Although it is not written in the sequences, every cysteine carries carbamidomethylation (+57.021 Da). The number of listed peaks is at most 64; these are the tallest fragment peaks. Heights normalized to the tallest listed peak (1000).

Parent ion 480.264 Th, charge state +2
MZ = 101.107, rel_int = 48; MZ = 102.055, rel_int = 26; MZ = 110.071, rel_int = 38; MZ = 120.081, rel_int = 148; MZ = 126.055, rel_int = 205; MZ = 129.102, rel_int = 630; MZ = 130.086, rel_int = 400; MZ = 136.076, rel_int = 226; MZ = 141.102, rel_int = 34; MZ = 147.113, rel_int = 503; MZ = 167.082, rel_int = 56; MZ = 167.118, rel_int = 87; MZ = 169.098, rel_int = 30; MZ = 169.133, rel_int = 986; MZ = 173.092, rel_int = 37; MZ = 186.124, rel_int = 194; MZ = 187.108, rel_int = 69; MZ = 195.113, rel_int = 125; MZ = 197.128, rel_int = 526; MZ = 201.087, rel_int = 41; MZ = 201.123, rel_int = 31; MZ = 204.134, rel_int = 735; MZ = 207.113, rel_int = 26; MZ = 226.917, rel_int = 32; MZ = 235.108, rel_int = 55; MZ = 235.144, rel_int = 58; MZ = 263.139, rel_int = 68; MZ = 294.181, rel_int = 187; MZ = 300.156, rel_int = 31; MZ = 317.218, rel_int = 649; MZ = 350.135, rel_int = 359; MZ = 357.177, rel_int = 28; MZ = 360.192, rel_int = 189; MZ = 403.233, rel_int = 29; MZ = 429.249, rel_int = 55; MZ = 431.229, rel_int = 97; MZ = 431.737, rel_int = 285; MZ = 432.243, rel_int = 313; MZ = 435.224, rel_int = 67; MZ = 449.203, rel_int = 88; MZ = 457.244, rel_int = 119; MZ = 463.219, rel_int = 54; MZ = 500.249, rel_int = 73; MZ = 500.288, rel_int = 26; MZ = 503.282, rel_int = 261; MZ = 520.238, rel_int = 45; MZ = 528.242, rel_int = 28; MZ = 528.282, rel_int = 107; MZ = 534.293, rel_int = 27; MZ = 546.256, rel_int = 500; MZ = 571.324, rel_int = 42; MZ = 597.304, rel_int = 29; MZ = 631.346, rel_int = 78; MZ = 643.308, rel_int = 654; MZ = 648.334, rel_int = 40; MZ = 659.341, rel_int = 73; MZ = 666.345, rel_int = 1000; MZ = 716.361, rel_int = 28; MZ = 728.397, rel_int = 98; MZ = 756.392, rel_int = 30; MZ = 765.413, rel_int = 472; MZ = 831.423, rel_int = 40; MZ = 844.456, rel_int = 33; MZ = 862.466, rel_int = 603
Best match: PPVYADLGK
Certainty: very strong, 99%
Modifications: none; Calculated mass: 958.5124 Da; Share of listed intensity explained: 91%; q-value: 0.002; Observed mass: 958.513 Da; Specificity: one end was not made by the enzyme; Order not fixed by the main ion series: none
Peak identities: y1 147.11, y2 204.13, y3 317.22, y4 432.24, y5 503.28, y6 666.35, y7 765.41, y8 862.47, y8^2+ 431.74, b2 195.11, b3 294.18, b4 457.24, b5 528.28, b6 643.31, b7 756.39, y1-H2O 129.10, y1-NH3 130.09, y2-H2O 186.12, y2-NH3 187.11, y6-H2O 648.33, y8-H2O 844.46, a2 167.12, a4 429.25, a5 500.29, a7 728.40, int(PV-CO) 169.13, int(PV) 197.13, int(YA-CO) 207.11, int(YA) 235.11, int(VY-CO) 235.14, int(VY) 263.14, int(ADL) 300.16, int(YAD) 350.14, int(ADLG) 357.18, int(PVY) 360.19, int(PVYA) 431.23, int(VYAD) 449.20, int(YADL) 463.22, int(PVYAD) 546.26, int(PVYADL) 659.34, K immonium 101.11, Y immonium 136.08

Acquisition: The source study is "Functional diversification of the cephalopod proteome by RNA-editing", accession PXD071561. Derived from Doryteuthis pealeii. The study examines how extensive ADAR-mediated RNA editing in the squid Doryteuthis pealeii diversifies its proteome. Recoded peptides were measured by quantitative proteomics, together with acetylation, ADP-ribosylation and ubiquitin enrichments and matching abundance runs, to assess effects on protein stability, localization, modifications and activity. The proteins had been digested by trypsin. Which instrument and fragmentation? Orbitrap Exploris 480 and HCD.